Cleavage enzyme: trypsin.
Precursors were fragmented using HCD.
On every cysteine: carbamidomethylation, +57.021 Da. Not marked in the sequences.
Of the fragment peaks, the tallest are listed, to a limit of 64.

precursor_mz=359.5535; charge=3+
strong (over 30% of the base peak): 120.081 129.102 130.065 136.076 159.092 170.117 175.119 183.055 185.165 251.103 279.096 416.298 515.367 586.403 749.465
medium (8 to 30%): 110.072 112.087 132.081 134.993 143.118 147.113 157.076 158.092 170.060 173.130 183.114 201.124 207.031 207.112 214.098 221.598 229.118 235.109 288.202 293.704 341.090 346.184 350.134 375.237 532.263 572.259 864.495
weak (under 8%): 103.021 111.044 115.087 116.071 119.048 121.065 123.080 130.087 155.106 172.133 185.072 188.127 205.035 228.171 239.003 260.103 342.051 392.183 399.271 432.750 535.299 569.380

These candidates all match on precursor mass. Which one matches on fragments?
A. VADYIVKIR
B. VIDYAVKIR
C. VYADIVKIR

B
Matching the b and y ions to the spectrum gives 4 for A, 10 for B and 4 for C.

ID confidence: 99%
Explained peaks:
* 251.103 = int(DY-CO)
* 136.076 = Imm-Y
* 175.119 = y1+
* 586.403 = y5+
* 515.367 = y4+
* 416.298 = y3+
* 185.165 = a2+
* 279.096 = int(DY)
* 749.465 = y6+
* 864.495 = y7+
* 288.202 = y2+
* 201.124 = int(ID-CO)
* 229.118 = int(ID)
* 350.134 = int(DYA)
* 158.092 = y1-NH3+
* 207.112 = int(YA-CO)
* 375.237 = y6++
* 235.109 = int(YA)
* 112.087 = Imm-R-NH3
* 293.704 = y5++
* 399.271 = y3-NH3+
* 432.750 = y7++
* 228.171 = int(VK)
* 392.183 = int(IDY)
* 569.380 = y5-NH3+